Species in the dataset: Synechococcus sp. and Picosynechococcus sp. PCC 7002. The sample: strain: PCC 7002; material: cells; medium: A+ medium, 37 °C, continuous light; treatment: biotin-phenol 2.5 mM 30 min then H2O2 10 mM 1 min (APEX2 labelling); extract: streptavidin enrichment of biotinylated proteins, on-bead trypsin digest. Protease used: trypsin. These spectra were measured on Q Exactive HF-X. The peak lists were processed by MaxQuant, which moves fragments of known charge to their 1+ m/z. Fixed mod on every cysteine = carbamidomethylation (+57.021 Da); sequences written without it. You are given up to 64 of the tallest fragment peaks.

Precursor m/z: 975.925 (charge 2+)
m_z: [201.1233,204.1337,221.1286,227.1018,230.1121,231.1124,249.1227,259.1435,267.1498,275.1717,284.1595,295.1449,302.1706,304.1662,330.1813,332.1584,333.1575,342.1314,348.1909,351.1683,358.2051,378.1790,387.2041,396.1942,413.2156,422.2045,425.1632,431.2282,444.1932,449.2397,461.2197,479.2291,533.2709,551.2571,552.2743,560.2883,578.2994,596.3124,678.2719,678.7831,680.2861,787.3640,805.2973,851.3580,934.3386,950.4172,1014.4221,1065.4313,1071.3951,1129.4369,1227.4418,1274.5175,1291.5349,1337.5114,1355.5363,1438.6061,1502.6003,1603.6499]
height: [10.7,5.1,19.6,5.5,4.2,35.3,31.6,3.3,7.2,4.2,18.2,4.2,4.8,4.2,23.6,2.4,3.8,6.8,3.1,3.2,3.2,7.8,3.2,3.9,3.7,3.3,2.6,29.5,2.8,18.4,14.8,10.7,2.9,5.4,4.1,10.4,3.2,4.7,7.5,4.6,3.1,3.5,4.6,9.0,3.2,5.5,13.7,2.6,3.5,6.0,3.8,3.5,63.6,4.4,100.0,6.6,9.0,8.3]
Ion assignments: 201.1233 (internal TV), 204.1337 (y2), 221.1286 (a2), 227.1018 (internal PE), 231.1124 (b2-H2O), 249.1227 (b2), 275.1717 (y3), 284.1595 (internal TVT-H2O), 302.1706 (internal TVT), 330.1813 (b3-H2O), 342.1314 (internal PED), 348.1909 (b3), 358.2051 (y4-CH4SO), 422.2045 (y4), 431.2282 (b4-H2O), 449.2397 (b4), 551.2571 (y5), 578.2994 (b5-H2O), 596.3124 (b5), 678.2719 (y12^2), 680.2861 (y6), 851.3580 (y8), 950.4172 (y9-CH4SO), 1014.4221 (y9), 1129.4369 (y10), 1291.5349 (y12-CH4SO), 1337.5114 (y12-H2O), 1355.5363 (y12), 1438.6061 (y13-CH4SO), 1502.6003 (y13), 1603.6499 (y14)
Likeliest peptide: FTVTFPEDYGNEEM[+15.9949]AGK
Est. probability: 99%
Modified residues: oxidation on M14 | Molecular formula: C86H123N19O31S | Calculated monoisotopic mass: 1949.8353 Da | Matched intensity: 79% | Protein match: Trigger factor (tig, B1XL18) | Location: 228-244 | Measured neutral mass: 1949.835 Da | Stretches of unproven order: F1-T2, P6-E7, G10-N11, G16-K17